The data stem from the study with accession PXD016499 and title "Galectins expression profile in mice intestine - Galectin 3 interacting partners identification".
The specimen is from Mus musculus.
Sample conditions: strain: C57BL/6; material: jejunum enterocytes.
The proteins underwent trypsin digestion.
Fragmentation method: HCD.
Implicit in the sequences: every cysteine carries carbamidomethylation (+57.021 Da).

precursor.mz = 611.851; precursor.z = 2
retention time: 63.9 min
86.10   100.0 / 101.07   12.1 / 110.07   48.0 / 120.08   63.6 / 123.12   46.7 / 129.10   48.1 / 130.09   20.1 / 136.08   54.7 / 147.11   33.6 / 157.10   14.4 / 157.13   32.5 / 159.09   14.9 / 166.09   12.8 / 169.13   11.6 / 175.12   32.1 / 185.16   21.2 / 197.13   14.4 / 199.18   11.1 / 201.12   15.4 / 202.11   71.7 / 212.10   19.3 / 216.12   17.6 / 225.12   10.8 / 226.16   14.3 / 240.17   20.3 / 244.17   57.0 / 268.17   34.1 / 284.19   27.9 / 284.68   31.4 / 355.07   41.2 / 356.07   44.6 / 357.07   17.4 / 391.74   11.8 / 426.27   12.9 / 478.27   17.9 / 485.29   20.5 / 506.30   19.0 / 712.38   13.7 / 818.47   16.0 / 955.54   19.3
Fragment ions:
imm(L/I)	86.10
imm(Q)	101.07
imm(H)	110.07
imm(F)	120.08
y1-H2O	129.10
y1-NH3	130.09
y1	147.11
y2-H2O	226.16
a2	240.17
y2	244.17
b2	268.17
y9++	478.27
y8	818.47
y9	955.54
Suggested sequence: (+26.02)-LQHGSILGFPK (0.35)
Precursor neutral mass: 1221.687 Da